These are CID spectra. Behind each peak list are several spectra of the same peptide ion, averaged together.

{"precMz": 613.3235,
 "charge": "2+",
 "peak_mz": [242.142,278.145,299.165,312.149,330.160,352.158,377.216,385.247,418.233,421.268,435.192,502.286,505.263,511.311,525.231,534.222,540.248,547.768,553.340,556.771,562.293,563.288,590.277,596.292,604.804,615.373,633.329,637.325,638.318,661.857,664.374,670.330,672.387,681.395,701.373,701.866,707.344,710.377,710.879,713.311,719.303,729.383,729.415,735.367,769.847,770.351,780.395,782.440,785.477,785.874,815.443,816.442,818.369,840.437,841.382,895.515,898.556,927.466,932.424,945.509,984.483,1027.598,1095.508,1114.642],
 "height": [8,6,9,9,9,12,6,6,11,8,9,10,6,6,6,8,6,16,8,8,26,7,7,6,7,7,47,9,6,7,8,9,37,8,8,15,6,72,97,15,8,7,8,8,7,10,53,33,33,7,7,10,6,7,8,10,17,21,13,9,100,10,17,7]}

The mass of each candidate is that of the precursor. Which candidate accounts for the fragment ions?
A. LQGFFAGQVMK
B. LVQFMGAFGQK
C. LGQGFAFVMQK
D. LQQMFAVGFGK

Answer: A
The b and y ions that match come to 11 for A, 1 for B, 4 for C and 3 for D.

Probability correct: 99%
Annotated peaks: y9+ 984.48, y7+ 780.40, y6+ 633.33, y5+ 562.29, y8+ 927.47, y10-NH3+ 1095.51, internal GFF 352.16, b3+ 299.17, b2+ 242.14, y10++ 556.77, y5+ iso1 563.29, parent-NH3++ 604.80, y3+ 377.22, y4+ 505.26, y2+ 278.15